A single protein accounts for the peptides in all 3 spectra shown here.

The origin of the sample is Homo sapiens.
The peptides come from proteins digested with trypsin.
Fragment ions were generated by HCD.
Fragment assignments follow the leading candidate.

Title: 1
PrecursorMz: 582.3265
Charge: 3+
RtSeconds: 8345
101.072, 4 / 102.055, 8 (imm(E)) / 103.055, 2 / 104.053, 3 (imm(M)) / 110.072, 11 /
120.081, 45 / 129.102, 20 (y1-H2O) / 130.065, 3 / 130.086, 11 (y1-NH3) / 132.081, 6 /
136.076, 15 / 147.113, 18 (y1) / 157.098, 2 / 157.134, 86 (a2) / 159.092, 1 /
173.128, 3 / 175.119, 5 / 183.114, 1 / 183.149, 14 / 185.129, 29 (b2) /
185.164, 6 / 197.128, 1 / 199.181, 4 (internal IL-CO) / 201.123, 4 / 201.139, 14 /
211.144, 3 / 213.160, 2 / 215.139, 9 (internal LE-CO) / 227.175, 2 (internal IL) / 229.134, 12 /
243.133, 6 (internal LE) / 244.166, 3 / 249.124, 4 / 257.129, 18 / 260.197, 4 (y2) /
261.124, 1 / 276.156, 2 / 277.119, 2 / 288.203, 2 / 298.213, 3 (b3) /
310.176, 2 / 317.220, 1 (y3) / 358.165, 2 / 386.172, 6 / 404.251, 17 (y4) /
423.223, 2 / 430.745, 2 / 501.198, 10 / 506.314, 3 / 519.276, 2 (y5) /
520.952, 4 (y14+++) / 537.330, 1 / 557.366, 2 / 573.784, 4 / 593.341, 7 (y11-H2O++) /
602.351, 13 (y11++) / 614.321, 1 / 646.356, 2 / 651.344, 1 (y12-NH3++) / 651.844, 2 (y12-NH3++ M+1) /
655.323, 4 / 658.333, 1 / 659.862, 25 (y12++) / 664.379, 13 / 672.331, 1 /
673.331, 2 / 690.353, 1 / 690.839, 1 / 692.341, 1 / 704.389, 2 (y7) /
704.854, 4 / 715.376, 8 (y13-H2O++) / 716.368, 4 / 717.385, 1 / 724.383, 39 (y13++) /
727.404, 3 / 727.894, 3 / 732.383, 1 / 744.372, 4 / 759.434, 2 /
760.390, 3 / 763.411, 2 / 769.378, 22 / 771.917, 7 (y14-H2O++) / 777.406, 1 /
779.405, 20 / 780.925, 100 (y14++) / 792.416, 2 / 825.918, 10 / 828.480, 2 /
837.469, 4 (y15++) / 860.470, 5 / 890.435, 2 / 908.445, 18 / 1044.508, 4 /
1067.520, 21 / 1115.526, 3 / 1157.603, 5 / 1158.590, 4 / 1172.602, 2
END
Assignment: AILEDMVRLGKDSGLK
Reliability: 99%

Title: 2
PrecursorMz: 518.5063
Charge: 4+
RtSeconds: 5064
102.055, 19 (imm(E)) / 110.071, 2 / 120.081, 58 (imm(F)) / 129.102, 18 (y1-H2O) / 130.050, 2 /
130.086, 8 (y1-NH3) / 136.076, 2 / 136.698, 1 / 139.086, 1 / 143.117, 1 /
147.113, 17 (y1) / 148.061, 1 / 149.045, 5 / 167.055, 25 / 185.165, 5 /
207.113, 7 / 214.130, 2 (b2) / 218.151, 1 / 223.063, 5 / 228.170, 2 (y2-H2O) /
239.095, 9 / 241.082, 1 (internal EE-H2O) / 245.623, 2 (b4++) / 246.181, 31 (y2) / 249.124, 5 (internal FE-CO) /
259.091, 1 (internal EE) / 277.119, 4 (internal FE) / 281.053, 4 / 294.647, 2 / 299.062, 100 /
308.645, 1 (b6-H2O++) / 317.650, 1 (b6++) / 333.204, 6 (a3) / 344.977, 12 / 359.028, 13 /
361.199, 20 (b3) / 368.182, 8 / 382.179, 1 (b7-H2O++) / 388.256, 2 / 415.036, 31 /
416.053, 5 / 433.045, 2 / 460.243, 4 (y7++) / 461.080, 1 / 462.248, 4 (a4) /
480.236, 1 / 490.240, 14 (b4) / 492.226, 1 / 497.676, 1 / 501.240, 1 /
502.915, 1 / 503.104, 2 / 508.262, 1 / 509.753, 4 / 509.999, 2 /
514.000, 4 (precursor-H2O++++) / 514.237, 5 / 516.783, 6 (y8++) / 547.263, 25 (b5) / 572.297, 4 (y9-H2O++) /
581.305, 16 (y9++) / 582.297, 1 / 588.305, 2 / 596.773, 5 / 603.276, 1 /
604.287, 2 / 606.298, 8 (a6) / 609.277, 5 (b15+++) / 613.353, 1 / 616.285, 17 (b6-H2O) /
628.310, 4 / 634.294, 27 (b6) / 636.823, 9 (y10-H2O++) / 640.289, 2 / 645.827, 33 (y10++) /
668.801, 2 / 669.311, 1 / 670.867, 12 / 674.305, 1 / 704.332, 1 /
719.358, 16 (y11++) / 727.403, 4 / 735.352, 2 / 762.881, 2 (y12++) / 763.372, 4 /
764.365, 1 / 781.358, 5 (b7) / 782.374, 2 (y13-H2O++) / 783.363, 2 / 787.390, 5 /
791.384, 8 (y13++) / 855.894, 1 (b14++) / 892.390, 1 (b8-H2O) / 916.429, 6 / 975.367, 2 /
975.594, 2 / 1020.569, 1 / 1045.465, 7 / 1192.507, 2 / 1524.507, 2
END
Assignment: RGFEGSFEELC(+57.02)RNKDVK
Reliability: 99%

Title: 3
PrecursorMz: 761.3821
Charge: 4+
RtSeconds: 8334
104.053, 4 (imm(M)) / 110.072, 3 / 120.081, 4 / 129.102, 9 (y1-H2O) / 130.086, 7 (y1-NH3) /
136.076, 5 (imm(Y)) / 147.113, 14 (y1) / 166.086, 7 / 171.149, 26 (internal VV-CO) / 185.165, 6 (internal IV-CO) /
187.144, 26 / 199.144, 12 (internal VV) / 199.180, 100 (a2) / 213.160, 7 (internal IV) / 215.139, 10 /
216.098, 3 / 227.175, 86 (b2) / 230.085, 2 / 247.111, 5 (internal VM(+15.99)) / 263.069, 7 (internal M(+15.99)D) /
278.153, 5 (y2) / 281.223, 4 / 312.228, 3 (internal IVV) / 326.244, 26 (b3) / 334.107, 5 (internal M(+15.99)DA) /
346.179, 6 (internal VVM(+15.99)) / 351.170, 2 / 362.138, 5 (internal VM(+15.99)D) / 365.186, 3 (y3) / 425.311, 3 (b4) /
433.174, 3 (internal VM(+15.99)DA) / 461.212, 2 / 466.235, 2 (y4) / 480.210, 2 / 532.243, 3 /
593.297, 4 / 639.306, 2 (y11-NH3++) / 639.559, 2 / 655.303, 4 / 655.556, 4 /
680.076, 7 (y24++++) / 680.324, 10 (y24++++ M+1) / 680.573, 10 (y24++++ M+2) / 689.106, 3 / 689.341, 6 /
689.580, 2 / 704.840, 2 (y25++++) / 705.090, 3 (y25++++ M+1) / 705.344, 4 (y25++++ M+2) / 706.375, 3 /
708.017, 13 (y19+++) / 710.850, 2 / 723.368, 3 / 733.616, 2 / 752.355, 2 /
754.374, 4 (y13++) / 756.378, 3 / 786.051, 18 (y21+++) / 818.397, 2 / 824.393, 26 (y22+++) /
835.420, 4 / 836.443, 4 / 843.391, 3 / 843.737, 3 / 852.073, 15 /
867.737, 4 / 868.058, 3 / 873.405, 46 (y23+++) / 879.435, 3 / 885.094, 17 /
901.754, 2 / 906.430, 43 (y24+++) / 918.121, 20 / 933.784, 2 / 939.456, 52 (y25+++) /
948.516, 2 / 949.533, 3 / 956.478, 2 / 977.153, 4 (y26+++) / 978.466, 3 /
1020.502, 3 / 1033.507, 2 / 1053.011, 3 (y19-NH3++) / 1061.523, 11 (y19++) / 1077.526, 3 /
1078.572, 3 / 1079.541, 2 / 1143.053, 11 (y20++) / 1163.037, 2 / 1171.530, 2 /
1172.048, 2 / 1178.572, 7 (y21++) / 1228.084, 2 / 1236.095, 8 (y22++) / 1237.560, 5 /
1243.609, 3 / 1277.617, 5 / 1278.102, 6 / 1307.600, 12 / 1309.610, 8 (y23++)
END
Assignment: IIVVM(+15.99)DAYGSELVERGQRC(+57.02)GVEVTSMK
Reliability: 99%

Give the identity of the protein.
Long-chain-fatty-acid--CoA ligase 1 (ACSL1, P33121).

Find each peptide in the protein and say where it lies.
IIVVMDAYGSELVERGQRCGVEVTSMK (223-249), RGFEGSFEELCRNKDVK (615-631), AILEDMVRLGKDSGLK (633-648).

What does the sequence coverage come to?
Residue count: 60 covered of 698 total (9%).